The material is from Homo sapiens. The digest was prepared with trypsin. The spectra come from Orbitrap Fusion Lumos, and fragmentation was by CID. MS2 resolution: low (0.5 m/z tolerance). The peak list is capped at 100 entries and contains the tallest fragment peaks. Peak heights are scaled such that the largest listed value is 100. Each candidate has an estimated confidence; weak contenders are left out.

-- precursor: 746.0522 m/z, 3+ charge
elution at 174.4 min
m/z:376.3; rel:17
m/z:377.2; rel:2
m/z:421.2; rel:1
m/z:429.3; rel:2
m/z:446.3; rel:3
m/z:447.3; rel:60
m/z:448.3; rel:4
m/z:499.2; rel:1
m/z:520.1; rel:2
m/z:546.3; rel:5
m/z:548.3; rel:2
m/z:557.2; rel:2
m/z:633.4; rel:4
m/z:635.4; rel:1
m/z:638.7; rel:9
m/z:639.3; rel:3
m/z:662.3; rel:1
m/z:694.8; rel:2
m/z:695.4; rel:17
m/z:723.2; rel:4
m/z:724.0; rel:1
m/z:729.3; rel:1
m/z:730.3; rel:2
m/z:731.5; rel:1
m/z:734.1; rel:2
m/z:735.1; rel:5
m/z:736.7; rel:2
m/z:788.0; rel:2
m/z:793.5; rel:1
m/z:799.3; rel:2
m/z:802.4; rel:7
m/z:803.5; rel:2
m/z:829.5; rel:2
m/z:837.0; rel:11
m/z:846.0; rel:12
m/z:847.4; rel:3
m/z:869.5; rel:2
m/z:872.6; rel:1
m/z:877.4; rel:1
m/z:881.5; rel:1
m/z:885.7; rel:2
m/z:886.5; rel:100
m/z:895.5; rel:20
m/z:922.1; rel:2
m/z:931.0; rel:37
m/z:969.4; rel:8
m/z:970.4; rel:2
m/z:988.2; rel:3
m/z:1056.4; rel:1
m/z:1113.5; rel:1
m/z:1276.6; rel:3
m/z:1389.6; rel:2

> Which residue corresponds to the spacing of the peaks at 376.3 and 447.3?
The observed gap, 71.0, agrees with the residue mass of alanine (A), 71.0.

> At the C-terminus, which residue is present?
K, lysine.

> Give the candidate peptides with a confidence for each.
[+229.1629]-M[+15.9949]C[+57.0215]DFGISGYLVDSVAK[+229.1629] (99%)

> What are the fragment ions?
y1 (376.3) | y2 (447.3) | y2 isotope (448.3) | y3 (546.3) | b8-H2O^2+ (548.3) | y4 (633.4) | b9^2+ (638.7) | b10^2+ (695.4) | b4 (799.3) | b12^2+ (802.4) | b13-H2O^2+ (837.0) | b13^2+ (846.0) | y6 (847.4) | b14-H2O^2+ (886.5) | b14^2+ (895.5) | b6 (969.4) | b6 isotope (970.4) | b8 (1113.5) | b9 (1276.6) | b10 (1389.6)

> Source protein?
Dual specificity mitogen-activated protein kinase kinase 6 (MAP2K6, P52564), residues 195 to 210; number of other genes with the same peptide: 1.

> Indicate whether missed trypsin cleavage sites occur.
Count: 0.

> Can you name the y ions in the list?
y1, y2, y3, y4 and y6.